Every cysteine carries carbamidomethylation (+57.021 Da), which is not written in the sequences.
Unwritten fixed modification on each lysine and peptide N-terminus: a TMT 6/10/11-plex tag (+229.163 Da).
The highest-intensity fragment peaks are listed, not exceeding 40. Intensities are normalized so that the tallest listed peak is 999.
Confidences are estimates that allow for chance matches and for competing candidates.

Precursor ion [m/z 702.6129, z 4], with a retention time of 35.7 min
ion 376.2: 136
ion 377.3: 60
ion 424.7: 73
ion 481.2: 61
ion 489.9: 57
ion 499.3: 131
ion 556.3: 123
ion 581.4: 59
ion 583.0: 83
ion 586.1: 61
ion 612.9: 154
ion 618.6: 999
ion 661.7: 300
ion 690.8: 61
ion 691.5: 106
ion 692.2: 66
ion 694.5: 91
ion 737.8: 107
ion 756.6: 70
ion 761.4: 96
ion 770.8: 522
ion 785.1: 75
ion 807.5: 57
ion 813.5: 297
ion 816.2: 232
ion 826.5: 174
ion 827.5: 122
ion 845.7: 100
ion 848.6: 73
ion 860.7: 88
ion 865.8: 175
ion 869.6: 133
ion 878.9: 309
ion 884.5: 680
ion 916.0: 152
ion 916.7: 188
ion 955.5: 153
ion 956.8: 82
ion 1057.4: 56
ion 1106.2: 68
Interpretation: VLRPPGGGSNFSLGFDEPTEQPVR plus a sodium ion in place of a proton (+21.982 Da), site not determined
Est. probability: 40%
Alternatives: none in contention
Interpreted peaks:
ion 376.2: 136 (y6(2+))
ion 377.3: 60 (?)
ion 424.7: 73 (y7(2+))
ion 481.2: 61 (y4-18)
ion 489.9: 57 (?)
ion 499.3: 131 (y4)
ion 556.3: 123 (?)
ion 581.4: 59 (b3-17)
ion 583.0: 83 (b10(2+))
ion 586.1: 61 (?)
ion 612.9: 154 (?)
ion 618.6: 999 (?)
ion 661.7: 300 (?)
ion 690.8: 61 (?)
ion 691.5: 106 (?)
ion 692.2: 66 (?)
ion 694.5: 91 (?)
ion 737.8: 107 (?)
ion 756.6: 70 (b13(2+))
ion 761.4: 96 (?)
ion 770.8: 522 (?)
ion 785.1: 75 (b14(2+))
ion 807.5: 57 (?)
ion 813.5: 297 (y14-18(2+))
ion 816.2: 232 (?)
ion 826.5: 174 (?)
ion 827.5: 122 (?)
ion 845.7: 100 (?)
ion 848.6: 73 (y7)
ion 860.7: 88 (?)
ion 865.8: 175 (?)
ion 869.6: 133 (?)
ion 878.9: 309 (?)
ion 884.5: 680 (?)
ion 916.0: 152 (b16(2+))
ion 916.7: 188 (?)
ion 955.5: 153 (?)
ion 956.8: 82 (?)
ion 1057.4: 56 (y20(2+))
ion 1106.2: 68 (?)

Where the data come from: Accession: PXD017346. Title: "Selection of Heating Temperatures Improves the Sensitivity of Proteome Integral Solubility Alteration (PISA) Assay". The material is from Homo sapiens. The study evaluates how the choice of heating temperatures affects the sensitivity of the proteome integral solubility alteration (PISA) thermal shift assay. Human cell line lysate was treated with a ligand (here 10 mM NAD) or control, heated at selected temperatures (52 and 54 °C), and the soluble fractions were compared by TMT-based quantitative proteomics. Conditions of this sample: material: cell line lysate. Digestion enzyme: trypsin. Spectra were recorded on Orbitrap Fusion using CID fragmentation. Fragment m/z values are accurate only to about 0.5.